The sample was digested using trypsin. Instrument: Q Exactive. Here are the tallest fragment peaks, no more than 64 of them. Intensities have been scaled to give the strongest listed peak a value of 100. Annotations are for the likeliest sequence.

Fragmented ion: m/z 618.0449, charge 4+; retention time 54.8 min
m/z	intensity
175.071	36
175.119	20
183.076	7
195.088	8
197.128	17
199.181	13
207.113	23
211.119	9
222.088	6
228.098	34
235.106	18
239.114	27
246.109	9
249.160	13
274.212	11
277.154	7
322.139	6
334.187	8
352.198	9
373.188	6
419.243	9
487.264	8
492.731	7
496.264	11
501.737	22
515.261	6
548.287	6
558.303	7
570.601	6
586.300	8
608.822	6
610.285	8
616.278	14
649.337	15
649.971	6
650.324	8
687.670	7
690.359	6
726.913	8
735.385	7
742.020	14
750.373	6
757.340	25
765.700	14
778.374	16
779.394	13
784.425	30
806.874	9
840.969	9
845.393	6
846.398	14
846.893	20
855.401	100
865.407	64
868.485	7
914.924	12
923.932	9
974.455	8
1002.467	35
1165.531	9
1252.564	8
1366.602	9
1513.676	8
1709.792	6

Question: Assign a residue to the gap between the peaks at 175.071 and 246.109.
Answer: The two peaks differ by 71.038; this matches alanine (A), residue mass 71.037.

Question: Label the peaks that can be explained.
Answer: 175.119 is y1; 419.243 is y3; 548.287 is y4; 649.337 is y5; 778.374 is y6; 865.407 is y7; 1002.467 is y8; 501.737 is y8^2; 1165.531 is y9; 1252.564 is y10; 1366.602 is y11; 1513.676 is y12; 757.340 is y12^2; 806.874 is y13^2; 1709.792 is y14; 855.401 is y14^2; 570.601 is y14^3; 923.932 is y15^2; 974.455 is y16^2; 649.971 is y16^3; 687.670 is y17^3; 742.020 is y18^3; 765.700 is y19^3; 175.071 is b2; 246.109 is b3; 846.398 is b15^2; 492.731 is y8-18^2; 846.893 is y14-17^2; 914.924 is y15-18^2; 228.098 is b3-18; 197.128 is internal PV; 207.113 is internal AY-28; 211.119 is internal TH-28; 235.106 is internal AY; 239.114 is internal TH; 249.160 is internal YL-28; 277.154 is internal YL; 322.139 is internal SAY; 334.187 is internal HPV; 352.198 is internal LTH; 515.261 is internal YLTH

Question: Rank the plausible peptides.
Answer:
1. SSAYLTHPVFNSYHSETEMLR, 99%

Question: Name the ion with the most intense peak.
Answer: At m/z 855.401 the ion is y14^2, which denotes the last 14 residues (PVFNSYHSETEMLR), charge 2+.

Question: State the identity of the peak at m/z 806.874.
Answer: mz=806.874; ion=y13^2; description=the last 13 residues (VFNSYHSETEMLR), charge 2+

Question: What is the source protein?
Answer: Glycine dehydrogenase (decarboxylating) (gcvP, Q1D7X2), residues 473 to 493.